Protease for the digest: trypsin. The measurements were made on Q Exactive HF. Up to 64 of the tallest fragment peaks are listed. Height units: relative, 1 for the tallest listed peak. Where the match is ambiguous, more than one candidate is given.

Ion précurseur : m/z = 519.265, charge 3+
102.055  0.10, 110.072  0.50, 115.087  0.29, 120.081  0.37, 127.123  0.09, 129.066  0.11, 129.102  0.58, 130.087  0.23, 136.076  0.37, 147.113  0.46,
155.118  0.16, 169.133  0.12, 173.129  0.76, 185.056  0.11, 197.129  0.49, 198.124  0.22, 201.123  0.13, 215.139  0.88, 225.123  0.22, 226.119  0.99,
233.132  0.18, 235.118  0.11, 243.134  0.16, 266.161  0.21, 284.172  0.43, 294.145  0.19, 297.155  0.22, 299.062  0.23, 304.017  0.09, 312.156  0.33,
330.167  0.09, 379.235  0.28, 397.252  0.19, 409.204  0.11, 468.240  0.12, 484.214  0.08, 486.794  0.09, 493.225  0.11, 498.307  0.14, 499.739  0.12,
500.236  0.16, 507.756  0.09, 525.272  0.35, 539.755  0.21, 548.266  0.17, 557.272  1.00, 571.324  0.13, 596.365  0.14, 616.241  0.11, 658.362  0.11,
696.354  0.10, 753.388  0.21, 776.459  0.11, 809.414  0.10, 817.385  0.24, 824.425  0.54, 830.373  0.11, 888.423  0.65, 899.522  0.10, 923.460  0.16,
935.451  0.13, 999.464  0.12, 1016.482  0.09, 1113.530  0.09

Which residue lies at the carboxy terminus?
Lysine [K].

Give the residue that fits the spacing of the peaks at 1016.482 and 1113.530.
The peaks are 97.048 apart, matching proline (P) with residue mass 97.053.

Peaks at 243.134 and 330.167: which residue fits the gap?
Gap 87.033: serine (S), residue mass 87.032.

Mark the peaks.
a1 at 102.055; immonium H at 110.072; internal AG at 129.066; y1-H2O at 129.102; y1-NH3 at 130.087; y1 at 147.113; internal LS-CO at 173.129; internal PQ-CO at 198.124; internal LS at 201.123; a2 at 215.139; b2-H2O at 225.123; internal PQ at 226.119; b2 at 243.134; y2-H2O at 266.161; y2 at 284.172; internal PQA at 297.155; b3-H2O at 312.156; b3 at 330.167; y3 at 397.252; y7²⁺ at 409.204; y4 at 498.307; y9-H2O²⁺ at 499.739; y9-NH3²⁺ at 500.236; y10-CH4SO²⁺ at 525.272; y10-H2O²⁺ at 548.266; y10²⁺ at 557.272; internal PQAGM[Oxidation]D at 616.241; y7-CH4SO at 753.388; y7 at 817.385; y8-CH4SO at 824.425; y8 at 888.423; y9-NH3 at 999.464; y9 at 1016.482; y10 at 1113.530

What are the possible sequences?
ELSIPQAGM[Oxidation]DTLHK
Probability: 99%

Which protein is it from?
Translation initiation factor IF-3 (infC, A0AAI8QHA3), residues 127 to 140.

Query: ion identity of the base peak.
Ion y10²⁺ is the peak at m/z 557.272: the last 10 residues (PQAGMDTLHK), charge 2+.

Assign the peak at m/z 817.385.
Ion y7 is the peak at m/z 817.385: the last 7 residues (GMDTLHK), charge 1+.